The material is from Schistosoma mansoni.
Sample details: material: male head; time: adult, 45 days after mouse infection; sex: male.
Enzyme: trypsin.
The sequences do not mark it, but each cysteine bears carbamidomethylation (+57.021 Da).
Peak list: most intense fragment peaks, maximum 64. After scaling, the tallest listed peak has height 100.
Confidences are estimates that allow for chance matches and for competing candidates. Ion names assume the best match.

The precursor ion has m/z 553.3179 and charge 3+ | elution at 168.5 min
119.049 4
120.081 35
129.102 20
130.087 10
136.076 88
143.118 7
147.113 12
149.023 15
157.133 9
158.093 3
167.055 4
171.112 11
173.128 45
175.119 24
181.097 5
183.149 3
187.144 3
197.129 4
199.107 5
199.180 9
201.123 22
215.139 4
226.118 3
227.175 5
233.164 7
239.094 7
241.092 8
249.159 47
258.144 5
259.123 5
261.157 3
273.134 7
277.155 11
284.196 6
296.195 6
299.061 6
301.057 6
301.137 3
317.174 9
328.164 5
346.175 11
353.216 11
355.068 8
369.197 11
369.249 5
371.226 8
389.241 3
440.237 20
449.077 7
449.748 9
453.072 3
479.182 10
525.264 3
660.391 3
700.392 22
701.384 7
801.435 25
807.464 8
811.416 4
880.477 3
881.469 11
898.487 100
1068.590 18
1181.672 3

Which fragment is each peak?
175.12 y1, 369.20 y3, 440.24 y4, 700.39 y6, 801.44 y7, 898.49 y8, 449.75 y8 2+, 1068.59 y10, 1181.67 y11, 277.16 b2, 158.09 y1-NH3, 880.48 y8-H2O, 881.47 y8-NH3, 346.18 b3-H2O, 249.16 a2, 143.12 int LG-CO, 171.11 int LG, 173.13 int LS-CO, 181.10 int PT-H2O, 199.11 int PT, 199.18 int IL-CO, 201.12 int LS, 227.18 int IL, 233.16 int FL-CO, 261.16 int FL, 284.20 int ILG, 371.23 int SILG, 120.08 imm. F, 136.08 imm. Y

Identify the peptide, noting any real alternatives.
YLSILGLPTFLAGHR
ID confidence: 99%
Alternative assignments: none found

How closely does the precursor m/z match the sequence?
-2.0 ppm, based on a calculated m/z of 553.3190.

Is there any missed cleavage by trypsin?
No missed sites.

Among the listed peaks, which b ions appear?
b2.